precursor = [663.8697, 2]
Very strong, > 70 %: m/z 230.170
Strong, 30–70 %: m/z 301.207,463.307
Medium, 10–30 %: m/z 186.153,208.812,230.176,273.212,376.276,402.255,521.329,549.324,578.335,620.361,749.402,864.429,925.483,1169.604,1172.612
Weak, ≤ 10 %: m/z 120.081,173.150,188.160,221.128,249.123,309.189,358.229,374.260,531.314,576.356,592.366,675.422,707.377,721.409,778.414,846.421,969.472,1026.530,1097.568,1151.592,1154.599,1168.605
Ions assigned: cleaved tag = 230.170; y2 = 463.307; b1 = 301.207; b6 = 864.429; a1 = 273.212; b2 = 402.255; b3 = 549.324; y1 = 376.276; b4 = 620.361; y3 = 578.335; b5 = 749.402; y6 = 925.483; a3 = 521.329; y7 = 1026.530; y5 = 778.414; y4 = 707.377; a2 = 374.260; a5 = 721.409; F immonium = 120.081; internal-TF = 249.123; internal-TF-CO = 221.128; b3-H2O = 531.314; b6-H2O = 846.421; a4 = 592.366
Sequence: (tmt)-ATFAEDSK(tmt)
Estimated probability: 99%
Runners-up: n/a
Modified residues: a TMT 6/10/11-plex tag on the N-terminus and a TMT 6/10/11-plex tag on K8
Molecular formula: C53[13C]8H97N11[15N]2O19
Calculated monoisotopic mass: 1325.7233 Da
Precursor mass error: +1.2 ppm
Backbone bonds with an ion: 7 of 7
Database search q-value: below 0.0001
Protein: Endothelin-converting enzyme 1 (ECE1, P42892)
Protein positions: 454-461
Measured neutral mass: 1325.725 Da
Residues whose order the peaks leave open: none

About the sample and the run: The material is from Homo sapiens. Conditions of this sample: run type: fraction series; material: cells; fraction: 3. The protease here was trypsin. Mass spectrometer Q Exactive HF, fragmentation HCD.